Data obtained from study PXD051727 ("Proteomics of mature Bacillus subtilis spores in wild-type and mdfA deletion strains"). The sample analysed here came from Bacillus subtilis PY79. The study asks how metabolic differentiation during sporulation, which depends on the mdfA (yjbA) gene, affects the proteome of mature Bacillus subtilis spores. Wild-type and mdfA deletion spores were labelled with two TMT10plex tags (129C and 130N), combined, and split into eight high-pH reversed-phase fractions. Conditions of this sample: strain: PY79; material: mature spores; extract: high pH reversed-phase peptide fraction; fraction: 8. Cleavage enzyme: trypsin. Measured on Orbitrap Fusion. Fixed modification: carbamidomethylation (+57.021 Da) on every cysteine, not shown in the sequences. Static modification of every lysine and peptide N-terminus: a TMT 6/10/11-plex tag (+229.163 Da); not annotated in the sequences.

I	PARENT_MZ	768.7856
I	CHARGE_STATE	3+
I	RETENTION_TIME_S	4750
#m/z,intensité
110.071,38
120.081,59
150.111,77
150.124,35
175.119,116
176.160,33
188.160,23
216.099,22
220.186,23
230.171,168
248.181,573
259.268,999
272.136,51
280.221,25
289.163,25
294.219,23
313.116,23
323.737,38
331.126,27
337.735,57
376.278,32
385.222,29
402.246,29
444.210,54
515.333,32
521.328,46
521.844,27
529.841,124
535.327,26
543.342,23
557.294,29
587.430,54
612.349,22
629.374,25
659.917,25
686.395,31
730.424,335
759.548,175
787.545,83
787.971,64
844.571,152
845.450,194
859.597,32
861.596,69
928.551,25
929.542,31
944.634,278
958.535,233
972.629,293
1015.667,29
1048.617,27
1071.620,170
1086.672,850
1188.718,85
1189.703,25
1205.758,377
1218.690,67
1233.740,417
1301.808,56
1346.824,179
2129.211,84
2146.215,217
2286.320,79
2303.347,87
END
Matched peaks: 175.12 y1 +R, 289.16 y2 +N, 402.25 y3 +L, 515.33 y4 +I, 629.37 y5 +N, 730.42 y6 +T, 845.45 y7 +D, 958.54 y8 +I, 1071.62 y9 +L, 1218.69 y10 +F, 587.43 b1 +K, 294.22 b1++, 337.74 b2++ +S, 787.55 b3 +L, 844.57 b4 +G, 972.63 b5 +Q, 1086.67 b6 +N, 1233.74 b7 +F, 1346.82 b8 +L, 787.97 b10++ +ID, 272.14 y2-NH3, 385.22 y3-NH3, 612.35 y5-NH3, 535.33 b6-NH3++, 759.55 a3, 944.63 a5, 216.10 internal TN, 313.12 internal DTN-H2O, 331.13 internal DTN, 444.21 internal IDTN, 120.08 F immonium, 230.17 tag ion
Best hit: KSLGQNFLIDTNILNR
Confidence in the match: 0.99
Bonds covered: 15 of 15 | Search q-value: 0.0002 | Protein: Ribosomal RNA small subunit methyltransferase A (rsmA, P37468) | Position in protein: 24-39 | Taxon: Bacillus subtilis | Observed mass: 2303.335 Da